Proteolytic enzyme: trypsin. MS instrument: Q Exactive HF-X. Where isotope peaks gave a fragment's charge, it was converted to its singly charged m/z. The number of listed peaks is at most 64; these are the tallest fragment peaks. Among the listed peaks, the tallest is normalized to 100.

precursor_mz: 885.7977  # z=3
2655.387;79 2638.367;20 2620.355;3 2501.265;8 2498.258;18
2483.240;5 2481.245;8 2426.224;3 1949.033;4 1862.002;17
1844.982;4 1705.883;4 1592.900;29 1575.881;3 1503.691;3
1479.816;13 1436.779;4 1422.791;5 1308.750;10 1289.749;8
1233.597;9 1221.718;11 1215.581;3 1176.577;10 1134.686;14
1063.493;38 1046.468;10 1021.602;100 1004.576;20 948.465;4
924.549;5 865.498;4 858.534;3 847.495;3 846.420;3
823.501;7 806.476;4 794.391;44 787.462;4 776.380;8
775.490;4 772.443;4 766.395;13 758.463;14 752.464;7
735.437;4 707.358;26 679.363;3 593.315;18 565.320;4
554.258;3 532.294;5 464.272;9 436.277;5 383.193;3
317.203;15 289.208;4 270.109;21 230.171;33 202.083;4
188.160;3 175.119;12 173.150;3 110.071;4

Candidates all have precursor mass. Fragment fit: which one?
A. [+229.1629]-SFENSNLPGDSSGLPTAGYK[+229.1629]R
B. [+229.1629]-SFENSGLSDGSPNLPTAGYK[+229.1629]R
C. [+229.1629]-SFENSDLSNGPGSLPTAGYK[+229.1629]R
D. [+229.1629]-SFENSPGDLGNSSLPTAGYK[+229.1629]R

D, which is [+229.1629]-SFENSPGDLGNSSLPTAGYK[+229.1629]R.

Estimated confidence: 99%
Ions assigned: y7 at 1021.602 | prec at 2655.387 | b5 at 794.391 | b8 at 1063.493 | intact tag at 230.171 | y13 at 1592.900 | b4 at 707.358 | PGD internal at 270.109 | y7-17 at 1004.576 | b3 at 593.315 | y16 at 1862.002 | b1 at 317.203 | y8 at 1134.686 | a5 at 766.395 | y12 at 1479.816 | y1 at 175.119 | y9 at 1221.718 | y10 at 1308.750 | b9 at 1176.577 | b8-17 at 1046.468 | b10 at 1233.597 | b2 at 464.272 | b5-18 at 776.380 | y4 at 752.464 | y5 at 823.501 | y11 at 1422.791 | y6 at 924.549 | a2 at 436.277 | a1 at 289.208 | a3 at 565.320 | y17 at 1949.033 | y16-17 at 1844.982 | b7 at 948.465 | NS internal at 202.083 | y4-17 at 735.437 | y5-17 at 806.476 | y13-17 at 1575.881 | PTAGYK[+229.1629] internal at 847.495 | b13-18 at 1503.691 | a4 at 679.363 | PGDL internal at 383.193 | PGDLGN internal at 554.258 | b10-18 at 1215.581